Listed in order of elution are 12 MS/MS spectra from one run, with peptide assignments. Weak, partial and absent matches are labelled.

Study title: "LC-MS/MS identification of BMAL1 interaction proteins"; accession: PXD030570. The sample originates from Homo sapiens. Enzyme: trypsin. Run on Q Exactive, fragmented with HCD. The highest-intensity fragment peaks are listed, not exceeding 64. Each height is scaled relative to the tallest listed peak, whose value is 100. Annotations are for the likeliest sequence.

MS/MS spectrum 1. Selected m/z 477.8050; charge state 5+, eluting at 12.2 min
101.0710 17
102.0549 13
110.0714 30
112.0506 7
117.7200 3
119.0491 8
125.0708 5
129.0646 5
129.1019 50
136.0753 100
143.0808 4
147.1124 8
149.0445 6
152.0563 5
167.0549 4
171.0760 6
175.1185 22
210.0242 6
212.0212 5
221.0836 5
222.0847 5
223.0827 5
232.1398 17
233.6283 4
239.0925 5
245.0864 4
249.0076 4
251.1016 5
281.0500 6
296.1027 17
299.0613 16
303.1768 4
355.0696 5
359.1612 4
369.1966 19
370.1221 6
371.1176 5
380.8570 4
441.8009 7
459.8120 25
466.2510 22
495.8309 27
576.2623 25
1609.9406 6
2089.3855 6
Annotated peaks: imm. Q 101.0710 | imm. E 102.0549 | imm. H 110.0714 | imm. Y 136.0753 | y1 175.1185 | y2 232.1398 | y4++ 233.6283 | y3 369.1966 | y4 466.2510 | b6 576.2623
Possible identities:
  KGSSTDYQESM(ox)DTDKDDPHGR (confidence 90%)
Precursor mass error: +2.7 ppm
Neutral mass: 2383.989 Da

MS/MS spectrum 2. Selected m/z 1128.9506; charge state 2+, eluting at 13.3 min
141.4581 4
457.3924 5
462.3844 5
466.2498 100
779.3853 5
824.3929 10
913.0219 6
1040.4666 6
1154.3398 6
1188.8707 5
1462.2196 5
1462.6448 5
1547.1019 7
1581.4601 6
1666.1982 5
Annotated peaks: y4 466.2498 | y7 824.3929 | y9 1040.4666
Possible identities:
  GSSTDYQESM(ox)DTDKDDPHGR (confidence 60%)
Neutral mass: 2255.887 Da

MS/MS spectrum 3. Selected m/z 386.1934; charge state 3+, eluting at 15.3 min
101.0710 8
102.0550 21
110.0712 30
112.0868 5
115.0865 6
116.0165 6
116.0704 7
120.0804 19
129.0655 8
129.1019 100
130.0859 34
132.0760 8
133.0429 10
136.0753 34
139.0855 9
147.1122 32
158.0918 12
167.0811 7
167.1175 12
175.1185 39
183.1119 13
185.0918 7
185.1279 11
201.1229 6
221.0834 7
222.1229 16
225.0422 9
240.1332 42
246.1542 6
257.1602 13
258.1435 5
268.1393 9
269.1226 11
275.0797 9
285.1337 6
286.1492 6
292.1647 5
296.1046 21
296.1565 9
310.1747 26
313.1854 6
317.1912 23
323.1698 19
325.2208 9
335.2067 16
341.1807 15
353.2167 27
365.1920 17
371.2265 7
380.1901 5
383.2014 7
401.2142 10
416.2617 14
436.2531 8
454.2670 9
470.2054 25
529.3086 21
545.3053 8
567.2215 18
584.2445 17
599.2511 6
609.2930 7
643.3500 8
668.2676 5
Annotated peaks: a1 102.0550 | y1-H2O 129.1019 | y1-NH3 130.0859 | imm. C(cam) 133.0429 | imm. Y 136.0753 | y1 147.1122 | b2-H2O 240.1332 | b2 258.1435 | y2-H2O 292.1647 | y2 310.1747 | b3-H2O 353.2167 | b3 371.2265 | precursor-H2O+++ 380.1901 | b4-H2O 454.2670 | y3 470.2054 | y4-NH3 567.2215 | y4 584.2445 | y5-NH3 668.2676
Possible identities:
  EKITTNC(cam)YK (confidence 99%)
Precursor mass error: -0.9 ppm
Neutral mass: 1155.558 Da

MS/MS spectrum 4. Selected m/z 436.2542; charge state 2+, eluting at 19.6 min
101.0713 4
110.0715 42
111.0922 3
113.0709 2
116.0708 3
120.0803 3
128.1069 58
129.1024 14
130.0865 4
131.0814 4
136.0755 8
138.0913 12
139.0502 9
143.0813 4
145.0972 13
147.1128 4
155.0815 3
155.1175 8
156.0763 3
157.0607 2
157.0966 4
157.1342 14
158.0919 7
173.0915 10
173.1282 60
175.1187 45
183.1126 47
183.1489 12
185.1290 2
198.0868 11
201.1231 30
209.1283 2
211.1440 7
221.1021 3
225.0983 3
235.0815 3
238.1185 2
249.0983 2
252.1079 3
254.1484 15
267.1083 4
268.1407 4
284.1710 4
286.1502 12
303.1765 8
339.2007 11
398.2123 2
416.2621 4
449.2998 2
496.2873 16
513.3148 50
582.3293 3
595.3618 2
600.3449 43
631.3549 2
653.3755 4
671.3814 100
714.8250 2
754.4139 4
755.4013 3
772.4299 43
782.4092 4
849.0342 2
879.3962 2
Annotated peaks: imm. Q 101.0713 | internal TA-CO 145.0972 | internal TA-H2O 155.0815 | y1-NH3 158.0919 | internal TA 173.0915 | a2 173.1282 | y1 175.1187 | b2-H2O 183.1126 | internal PL-CO 183.1489 | b2 201.1231 | internal PL 211.1440 | b3-H2O 254.1484 | y2-NH3 286.1502 | y2 303.1765 | internal PLQ 339.2007 | y3 416.2621 | y4-NH3 496.2873 | y4 513.3148 | y5-H2O 582.3293 | y5 600.3449 | y6-H2O 653.3755 | y6 671.3814 | y7-H2O 754.4139 | y7-NH3 755.4013 | y7 772.4299
Possible identities:
  VTASPLQR (confidence 99%)
Precursor mass error: +1.8 ppm
Neutral mass: 870.494 Da

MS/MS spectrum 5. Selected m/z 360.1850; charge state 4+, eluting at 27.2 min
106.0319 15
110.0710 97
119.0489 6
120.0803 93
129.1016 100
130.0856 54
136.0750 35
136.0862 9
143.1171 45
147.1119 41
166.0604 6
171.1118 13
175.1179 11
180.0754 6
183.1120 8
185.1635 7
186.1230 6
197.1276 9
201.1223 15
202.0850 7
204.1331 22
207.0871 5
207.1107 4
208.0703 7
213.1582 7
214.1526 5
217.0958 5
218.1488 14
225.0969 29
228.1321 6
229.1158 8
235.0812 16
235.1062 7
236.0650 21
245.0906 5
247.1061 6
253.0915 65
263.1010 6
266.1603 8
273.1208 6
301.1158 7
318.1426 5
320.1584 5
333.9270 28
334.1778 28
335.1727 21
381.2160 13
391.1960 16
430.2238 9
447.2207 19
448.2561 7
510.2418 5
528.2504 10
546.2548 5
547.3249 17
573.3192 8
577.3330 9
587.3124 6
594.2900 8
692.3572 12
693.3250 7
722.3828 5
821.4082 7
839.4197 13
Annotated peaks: y1-H2O 129.1016 | y1-NH3 130.0856 | y1 147.1119 | y2-H2O 186.1230 | b3 202.0850 | y2 204.1331 | y7++ 391.1960 | y4-NH3 447.2207 | y5 577.3330
Possible identities:
  SGGNLEVM(ox)GLM(ox)LGK (confidence 65%)
Neutral mass: 1436.711 Da

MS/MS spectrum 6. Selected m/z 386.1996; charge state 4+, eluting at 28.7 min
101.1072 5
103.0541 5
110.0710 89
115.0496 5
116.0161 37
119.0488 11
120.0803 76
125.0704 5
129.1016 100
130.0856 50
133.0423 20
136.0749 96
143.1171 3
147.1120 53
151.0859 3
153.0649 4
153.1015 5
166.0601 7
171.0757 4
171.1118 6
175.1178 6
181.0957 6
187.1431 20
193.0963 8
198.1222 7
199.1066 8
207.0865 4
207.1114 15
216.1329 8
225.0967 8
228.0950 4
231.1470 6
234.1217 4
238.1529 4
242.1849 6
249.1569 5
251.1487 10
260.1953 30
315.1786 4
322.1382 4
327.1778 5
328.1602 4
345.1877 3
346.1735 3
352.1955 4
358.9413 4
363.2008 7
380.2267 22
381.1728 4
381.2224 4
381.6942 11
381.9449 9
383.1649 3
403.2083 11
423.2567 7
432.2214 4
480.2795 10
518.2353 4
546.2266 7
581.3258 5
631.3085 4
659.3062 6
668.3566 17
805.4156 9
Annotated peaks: a1 101.1072 | imm. H 110.0710 | imm. F 120.0803 | y1-H2O 129.1016 | y1-NH3 130.0856 | imm. C(cam) 133.0423 | imm. Y 136.0749 | y1 147.1120 | b2-H2O 198.1222 | b2-NH3 199.1066 | internal HS-H2O 207.0865 | b2 216.1329 | internal HS 225.0967 | y2-H2O 242.1849 | internal IH 251.1487 | y2 260.1953 | internal TGY 322.1382 | b3-H2O 345.1877 | b3-NH3 346.1735 | internal TIH 352.1955 | b3 363.2008 | precursor-H2O++++ 381.6942 | precursor-NH3++++ 381.9449 | internal HSTG 383.1649 | y7++ 403.2083 | y3 423.2567 | y4 480.2795 | y5 581.3258 | y6 668.3566 | y7 805.4156
Possible identities:
  KSFC(cam)TIHSTGYLK (confidence 99%)
Precursor mass error: -1.0 ppm
Neutral mass: 1540.769 Da

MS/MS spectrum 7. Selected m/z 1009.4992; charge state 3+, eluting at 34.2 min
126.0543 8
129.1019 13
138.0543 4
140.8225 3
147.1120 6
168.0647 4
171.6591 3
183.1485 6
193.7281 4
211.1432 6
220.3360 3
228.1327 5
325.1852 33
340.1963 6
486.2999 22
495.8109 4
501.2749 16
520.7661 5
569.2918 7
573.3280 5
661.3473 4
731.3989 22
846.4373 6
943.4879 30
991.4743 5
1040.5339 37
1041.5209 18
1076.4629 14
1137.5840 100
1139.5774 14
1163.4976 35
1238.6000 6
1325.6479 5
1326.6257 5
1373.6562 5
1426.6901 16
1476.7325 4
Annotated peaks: y1-H2O 129.1019 | y1 147.1120 | internal PL-CO 183.1485 | internal PL 211.1432 | internal LN 228.1327 | internal PLN 325.1852 | internal PGGK 340.1963 | y5 486.2999 | b5 501.2749 | y11++ 520.7661 | y12++ 569.2918 | y6 573.3280 | y8 731.3989 | y9 846.4373 | y10 943.4879 | y11 1040.5339 | b11 1076.4629 | y12 1137.5840 | b12 1163.4976 | y14 1325.6479 | b14 1373.6562 | y15 1426.6901
Possible identities:
  IRGSSPSSC(cam)GSSPLNITSTPPPDASSPGGKK (confidence 90%)
Precursor mass error: -0.6 ppm
Neutral mass: 3025.476 Da

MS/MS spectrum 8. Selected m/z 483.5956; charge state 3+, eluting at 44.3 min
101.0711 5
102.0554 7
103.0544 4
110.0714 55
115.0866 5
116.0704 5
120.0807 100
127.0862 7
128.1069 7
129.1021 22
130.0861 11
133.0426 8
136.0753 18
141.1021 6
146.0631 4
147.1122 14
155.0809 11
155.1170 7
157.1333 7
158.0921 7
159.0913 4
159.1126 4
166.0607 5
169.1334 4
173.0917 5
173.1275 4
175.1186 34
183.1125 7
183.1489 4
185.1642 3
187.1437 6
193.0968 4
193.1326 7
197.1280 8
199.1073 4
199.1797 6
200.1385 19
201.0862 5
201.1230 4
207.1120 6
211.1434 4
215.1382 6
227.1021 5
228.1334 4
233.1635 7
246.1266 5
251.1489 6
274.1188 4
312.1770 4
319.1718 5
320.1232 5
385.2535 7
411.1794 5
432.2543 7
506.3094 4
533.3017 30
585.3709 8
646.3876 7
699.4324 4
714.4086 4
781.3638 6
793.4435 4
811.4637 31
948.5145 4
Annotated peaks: imm. E 102.0554 | imm. H 110.0714 | imm. C(cam) 133.0426 | y1-NH3 158.0921 | y1 175.1186 | y3++ 193.1326 | a2 200.1385 | b2 228.1334 | y3 385.2535 | internal C(cam)IH 411.1794 | y5 585.3709 | y6 714.4086 | y7-H2O 793.4435 | y7 811.4637 | y8 948.5145
Possible identities:
  NLC(cam)IHPEVTPLR (confidence 99%)
Precursor mass error: +3.0 ppm
Neutral mass: 1447.765 Da

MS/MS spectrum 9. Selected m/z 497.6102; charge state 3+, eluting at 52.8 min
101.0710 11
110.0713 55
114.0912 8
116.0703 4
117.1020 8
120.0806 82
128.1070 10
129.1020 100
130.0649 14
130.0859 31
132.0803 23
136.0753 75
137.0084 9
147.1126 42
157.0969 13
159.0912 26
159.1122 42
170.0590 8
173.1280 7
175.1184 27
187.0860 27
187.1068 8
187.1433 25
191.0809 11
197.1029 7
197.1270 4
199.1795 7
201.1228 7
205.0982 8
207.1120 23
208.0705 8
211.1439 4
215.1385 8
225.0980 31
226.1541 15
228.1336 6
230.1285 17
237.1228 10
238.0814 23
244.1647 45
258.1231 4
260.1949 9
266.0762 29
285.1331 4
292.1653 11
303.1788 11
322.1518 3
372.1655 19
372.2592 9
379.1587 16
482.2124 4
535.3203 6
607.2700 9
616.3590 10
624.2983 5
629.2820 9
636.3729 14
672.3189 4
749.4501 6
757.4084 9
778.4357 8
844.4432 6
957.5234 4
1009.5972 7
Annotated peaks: imm. H 110.0713 | imm. F 120.0806 | y1-H2O 129.1020 | y1-NH3 130.0859 | imm. Y 136.0753 | y1 147.1126 | imm. W 159.0912 | y2-H2O 226.1541 | a2 230.1285 | y2 244.1647 | b2 258.1231 | internal SHF 372.1655 | y3 372.2592 | b4 482.2124 | y4 535.3203 | b5 629.2820 | y5 636.3729 | y6 749.4501 | y8 1009.5972
Possible identities:
  AWSHFLLTYKPK (confidence 98%)
Precursor mass error: +0.4 ppm
Neutral mass: 1489.809 Da

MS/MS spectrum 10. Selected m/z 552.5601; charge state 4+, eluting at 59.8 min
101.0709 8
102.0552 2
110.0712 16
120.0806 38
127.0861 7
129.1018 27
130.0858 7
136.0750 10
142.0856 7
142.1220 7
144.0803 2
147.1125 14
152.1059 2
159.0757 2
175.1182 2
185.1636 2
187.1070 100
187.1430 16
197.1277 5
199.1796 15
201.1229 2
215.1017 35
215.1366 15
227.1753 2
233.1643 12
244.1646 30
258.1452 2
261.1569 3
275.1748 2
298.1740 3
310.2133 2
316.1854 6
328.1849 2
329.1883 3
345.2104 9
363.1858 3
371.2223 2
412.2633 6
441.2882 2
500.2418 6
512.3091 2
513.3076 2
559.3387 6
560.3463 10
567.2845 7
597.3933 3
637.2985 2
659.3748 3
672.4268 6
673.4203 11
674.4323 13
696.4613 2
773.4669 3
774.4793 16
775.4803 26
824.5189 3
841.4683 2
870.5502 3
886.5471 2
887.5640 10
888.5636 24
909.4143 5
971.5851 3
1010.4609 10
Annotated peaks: imm. Q 101.0709 | imm. E 102.0552 | imm. H 110.0712 | imm. F 120.0806 | y1-H2O 129.1018 | y1-NH3 130.0858 | y1 147.1125 | a2 199.1796 | b2 227.1753 | y2-H2O 258.1452 | y3 363.1858 | y4 500.2418 | b5 597.3933 | y5 637.2985 | b6 696.4613 | b7 824.5189 | y8 909.4143 | b8 971.5851 | y9 1010.4609
Possible identities:
  LLKLEVQFIITGTNHHSEK (confidence 99%)
Precursor mass error: +0.1 ppm
Neutral mass: 2206.211 Da

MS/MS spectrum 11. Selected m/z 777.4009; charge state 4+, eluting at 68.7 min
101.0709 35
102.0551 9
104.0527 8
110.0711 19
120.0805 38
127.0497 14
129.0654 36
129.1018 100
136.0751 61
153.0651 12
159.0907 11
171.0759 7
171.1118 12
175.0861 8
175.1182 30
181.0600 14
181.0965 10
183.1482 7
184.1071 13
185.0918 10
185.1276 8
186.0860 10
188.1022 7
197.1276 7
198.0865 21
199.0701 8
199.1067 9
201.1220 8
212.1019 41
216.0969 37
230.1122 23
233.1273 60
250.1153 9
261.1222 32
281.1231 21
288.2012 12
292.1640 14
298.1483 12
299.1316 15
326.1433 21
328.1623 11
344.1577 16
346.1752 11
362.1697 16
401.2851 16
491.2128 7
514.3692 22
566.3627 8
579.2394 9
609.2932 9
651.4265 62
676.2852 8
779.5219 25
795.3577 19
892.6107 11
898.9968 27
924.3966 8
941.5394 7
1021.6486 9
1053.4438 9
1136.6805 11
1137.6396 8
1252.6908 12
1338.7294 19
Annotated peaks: a2 101.0709 | imm. E 102.0551 | imm. H 110.0711 | imm. F 120.0805 | b2 129.0654 | imm. Y 136.0751 | internal PT-CO 171.1118 | y1 175.1182 | internal PT-H2O 181.0965 | internal AN 186.0860 | internal TN-CO 188.1022 | internal TN-H2O 198.0865 | internal PT 199.1067 | internal LS 201.1220 | b3-H2O 212.1019 | internal TN 216.0969 | b3 230.1122 | internal PY-CO 233.1273 | internal PY 261.1222 | y2 288.2012 | internal YK 292.1640 | b4-H2O 326.1433 | internal PTF-H2O 328.1623 | b4 344.1577 | internal PTF 346.1752 | internal PYT 362.1697 | y3 401.2851 | internal PYTE 491.2128 | y4 514.3692 | y5 651.4265 | y6 779.5219 | y7 892.6107 | y15++ 898.9968 | y8 1021.6486 | y9 1136.6805 | y11 1338.7294
Possible identities:
  GATNPYTEANYKPTFLSDDELKHLILR (confidence 99%)
Precursor mass error: -0.8 ppm
Neutral mass: 3105.574 Da
Likely interfering peptide: AFVHWYVGEGMEEGEFSEAR, 3+, precursor 777.34. Ions: y5 609.2932 | y7 795.3577 | y8 924.3966 | y9 1053.4438

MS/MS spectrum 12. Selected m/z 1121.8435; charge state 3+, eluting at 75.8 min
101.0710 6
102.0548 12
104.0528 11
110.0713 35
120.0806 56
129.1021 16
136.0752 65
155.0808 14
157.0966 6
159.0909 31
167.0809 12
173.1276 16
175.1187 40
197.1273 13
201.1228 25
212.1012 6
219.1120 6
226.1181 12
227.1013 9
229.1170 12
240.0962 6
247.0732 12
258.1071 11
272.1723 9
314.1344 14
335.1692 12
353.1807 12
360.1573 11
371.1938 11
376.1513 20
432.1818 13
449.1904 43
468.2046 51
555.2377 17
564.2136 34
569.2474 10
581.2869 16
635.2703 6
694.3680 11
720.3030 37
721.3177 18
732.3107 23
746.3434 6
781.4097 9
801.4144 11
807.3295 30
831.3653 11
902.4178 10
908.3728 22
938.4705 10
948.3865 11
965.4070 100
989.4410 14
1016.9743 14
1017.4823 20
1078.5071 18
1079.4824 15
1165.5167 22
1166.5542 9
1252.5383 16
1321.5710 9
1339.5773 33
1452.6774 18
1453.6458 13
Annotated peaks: imm. M 104.0528 | imm. F 120.0806 | internal GV-CO 129.1021 | internal PG 155.0808 | internal GV 157.0966 | internal IS-CO 173.1276 | y1 175.1187 | internal IS 201.1228 | internal DI 229.1170 | b2 247.0732 | internal PTD 314.1344 | internal PGPT 353.1807 | b3 360.1573 | y3 449.1904 | internal PGPTD 468.2046 | y4 564.2136 | internal PGPTDL 581.2869 | b6 635.2703 | y6 720.3030 | y7 807.3295 | y8 908.3728 | y9-NH3 948.3865 | y9 965.4070 | y20++ 1016.9743 | y20++ isotope 1017.4823 | y10 1078.5071 | b10-H2O 1079.4824 | y11 1165.5167 | y12 1252.5383 | y13-H2O 1321.5710 | y13 1339.5773 | y14 1452.6774
Possible identities:
  MDISSTISDFM(ox)SPGPTDLLSSSLGTSGVDC(cam)NR (confidence 95%)
Precursor mass error: +4.0 ppm
Neutral mass: 3362.509 Da